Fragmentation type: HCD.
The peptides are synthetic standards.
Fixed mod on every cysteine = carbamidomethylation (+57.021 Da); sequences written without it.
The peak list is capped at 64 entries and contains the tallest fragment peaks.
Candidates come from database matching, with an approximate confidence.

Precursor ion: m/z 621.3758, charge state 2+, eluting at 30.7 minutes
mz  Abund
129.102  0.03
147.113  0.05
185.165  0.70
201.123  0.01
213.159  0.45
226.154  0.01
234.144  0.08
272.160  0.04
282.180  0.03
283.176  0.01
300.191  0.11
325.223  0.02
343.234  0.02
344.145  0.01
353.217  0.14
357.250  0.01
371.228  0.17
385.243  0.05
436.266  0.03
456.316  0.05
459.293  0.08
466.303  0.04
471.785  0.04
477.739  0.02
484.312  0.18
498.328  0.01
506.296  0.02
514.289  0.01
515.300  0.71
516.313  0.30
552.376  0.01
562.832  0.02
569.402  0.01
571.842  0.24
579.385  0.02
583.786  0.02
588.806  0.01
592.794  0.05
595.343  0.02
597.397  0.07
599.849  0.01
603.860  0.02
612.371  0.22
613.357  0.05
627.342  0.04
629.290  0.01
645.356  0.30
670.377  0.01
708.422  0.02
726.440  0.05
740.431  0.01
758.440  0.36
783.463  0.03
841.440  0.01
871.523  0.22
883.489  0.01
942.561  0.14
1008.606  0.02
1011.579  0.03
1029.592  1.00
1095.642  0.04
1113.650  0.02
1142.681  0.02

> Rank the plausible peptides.
VISALLEGPKSK [99%]

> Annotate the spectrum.
- y_10, 1029.59
- y_10(2+), 515.30
- a_2, 185.17
- b_2, 213.16
- y_7, 758.44
- y_6, 645.36
- y_5, 516.31
- y_11(2+), 571.84
- y_8, 871.52
- precursor-18(2+), 612.37
- b_5, 484.31
- b_4, 371.23
- y_9, 942.56
- b_4-18, 353.22
- b_3, 300.19
- y_2, 234.14
- y_4, 459.29
- b_6, 597.40
- b_7, 726.44
- internal-ISAL, 385.24
- a_5, 456.32
- y_1, 147.11
- b_5-18, 466.30
- internal-ISA, 272.16
- y_6-18, 627.34
- y_9(2+), 471.79
- b_11, 1095.64
- b_3-18, 282.18
- y_10-18, 1011.58
- b_8, 783.46
- y_8(2+), 436.27
- y_1-18, 129.10
- y_11, 1142.68
- y_10-18(2+), 506.30
- b_6-18, 579.39
- a_4, 343.23
- b_7-18, 708.42
- b_10, 1008.61
- y_11-18(2+), 562.83
- y_7-18, 740.43
- a_6, 569.40
- internal-PK, 226.15
- internal-GPK, 283.18
- internal-IS, 201.12

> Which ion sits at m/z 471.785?
Peak m/z 471.785 -> y_9(2+): the last 9 residues (ALLEGPKSK), charge 2+.

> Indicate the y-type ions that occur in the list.
y1, y2, y4, y5, y6, y7, y8, y9, y10 and y11.

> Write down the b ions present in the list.
b2, b3, b4, b5, b6, b7, b8, b10 and b11.

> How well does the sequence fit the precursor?
Referenced to the computed m/z of 621.3768, the error is -1.6 ppm.